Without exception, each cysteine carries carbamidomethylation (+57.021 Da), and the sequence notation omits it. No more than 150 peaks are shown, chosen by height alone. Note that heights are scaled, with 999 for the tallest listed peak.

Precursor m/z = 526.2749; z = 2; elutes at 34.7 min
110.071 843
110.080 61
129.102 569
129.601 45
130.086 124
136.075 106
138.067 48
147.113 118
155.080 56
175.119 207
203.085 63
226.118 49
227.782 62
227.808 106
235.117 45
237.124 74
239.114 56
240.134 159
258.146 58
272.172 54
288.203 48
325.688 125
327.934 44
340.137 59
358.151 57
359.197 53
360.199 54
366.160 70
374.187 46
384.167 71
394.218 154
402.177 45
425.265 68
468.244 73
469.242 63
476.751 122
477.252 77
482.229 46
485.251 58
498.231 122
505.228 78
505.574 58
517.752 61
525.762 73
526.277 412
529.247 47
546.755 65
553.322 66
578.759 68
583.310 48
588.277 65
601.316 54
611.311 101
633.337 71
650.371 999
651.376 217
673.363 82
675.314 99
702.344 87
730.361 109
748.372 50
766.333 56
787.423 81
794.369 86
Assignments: 175.119 is y1 +R | 288.203 is y2 +I | 425.265 is y3 +H | 553.322 is y4 +Q | 650.371 is y5 +P | 325.688 is y5²⁺ | 787.423 is y6 +H | 394.218 is y6²⁺ | 402.177 is b3 +YTH | 633.337 is y5-NH3 | 384.167 is b3-H2O | 237.124 is a2 | 374.187 is a3 | 517.752 is precursor-NH3²⁺ | 526.277 is precursor²⁺ | 226.118 is int(PQ) | 235.117 is int(HP) | 239.114 is int(TH) | 110.071 is immonium H | 136.075 is immonium Y | 651.376 is y5+i
Suggested sequence: YTHPQHIR
Posterior probability: 99%
Modifications: none | Formula: C47H70N16O12 | Theoretical neutral mass: 1050.5359 Da | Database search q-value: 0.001 | Precursor neutral mass: 1050.535 Da | Stretches of unproven order: Y1-T2

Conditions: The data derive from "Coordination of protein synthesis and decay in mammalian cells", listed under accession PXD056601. The analysed material came from Mus musculus. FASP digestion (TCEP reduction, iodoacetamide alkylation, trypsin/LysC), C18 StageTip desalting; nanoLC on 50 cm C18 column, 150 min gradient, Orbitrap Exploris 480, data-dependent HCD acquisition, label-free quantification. Cleaved with trypsin. Instrument and fragmentation method: Orbitrap Exploris 480, HCD.